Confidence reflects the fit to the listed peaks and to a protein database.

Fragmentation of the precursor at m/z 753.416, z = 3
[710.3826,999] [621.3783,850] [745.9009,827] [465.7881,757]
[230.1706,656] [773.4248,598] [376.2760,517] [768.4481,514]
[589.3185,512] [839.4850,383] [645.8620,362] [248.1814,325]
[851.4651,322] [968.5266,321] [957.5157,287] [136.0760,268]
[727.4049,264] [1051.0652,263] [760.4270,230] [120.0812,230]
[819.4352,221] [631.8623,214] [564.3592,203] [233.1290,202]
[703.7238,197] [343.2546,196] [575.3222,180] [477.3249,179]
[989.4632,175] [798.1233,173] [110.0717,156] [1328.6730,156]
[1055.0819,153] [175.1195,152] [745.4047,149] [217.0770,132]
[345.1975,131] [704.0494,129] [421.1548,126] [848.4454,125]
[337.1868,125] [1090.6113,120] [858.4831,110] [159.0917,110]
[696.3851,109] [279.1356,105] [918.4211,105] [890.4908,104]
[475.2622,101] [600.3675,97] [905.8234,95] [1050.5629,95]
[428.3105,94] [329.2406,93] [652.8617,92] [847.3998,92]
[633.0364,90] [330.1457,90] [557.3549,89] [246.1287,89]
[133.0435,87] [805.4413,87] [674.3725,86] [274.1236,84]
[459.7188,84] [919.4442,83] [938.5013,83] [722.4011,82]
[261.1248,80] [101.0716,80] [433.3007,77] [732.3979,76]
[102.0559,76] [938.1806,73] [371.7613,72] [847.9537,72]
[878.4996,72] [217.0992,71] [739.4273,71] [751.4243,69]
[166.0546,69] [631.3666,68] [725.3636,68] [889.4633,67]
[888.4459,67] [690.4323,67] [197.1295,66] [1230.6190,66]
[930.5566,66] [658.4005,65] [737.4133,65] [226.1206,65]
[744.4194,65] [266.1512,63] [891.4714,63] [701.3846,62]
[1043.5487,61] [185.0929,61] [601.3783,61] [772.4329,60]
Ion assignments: 102.0559 [imm. E], 120.0812 [imm. F], 133.0435 [imm. C(cam)], 230.1706 [tag ion], 246.1287 [int C(cam)I-CO], 274.1236 [int C(cam)I], 345.1975 [b1+], 376.2760 [y1+], 465.7881 [b4++], 477.3249 [y2+], 564.3592 [y3+], 589.3185 [b6++], 621.3783 [y4+], 645.8620 [b7++], 710.3826 [b8++], 745.9009 [b9++], 751.4243 [y5-NH3+], 768.4481 [y5+], 819.4352 [b10++], 839.4850 [y6+], 847.9537 [b11++], 968.5266 [y7+], 1328.6730 [y10+]
Candidates: {"(tmt)-DK(tmt)LDSC(cam)IEAFGSTK(tmt)": "99%"}
Formula: C90[13C]12H167N20[15N]3O31S
Backbone bonds with an ion: 10 of 13
Protein's organism: Rattus norvegicus
Stretches of unproven order: K2-D4, S5-C6

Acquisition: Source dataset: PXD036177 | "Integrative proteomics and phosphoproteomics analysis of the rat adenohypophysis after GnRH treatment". Sample origin: Rattus norvegicus. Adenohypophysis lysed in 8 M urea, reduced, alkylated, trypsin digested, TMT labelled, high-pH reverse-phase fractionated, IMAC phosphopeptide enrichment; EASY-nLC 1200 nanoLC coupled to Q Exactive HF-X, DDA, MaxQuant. Sample details: material: adenohypophysis; multiplexed conditions: negative control and GnRH (gonadorelin) treated. The protein sample was treated with trypsin for digestion. Fragmentation by HCD.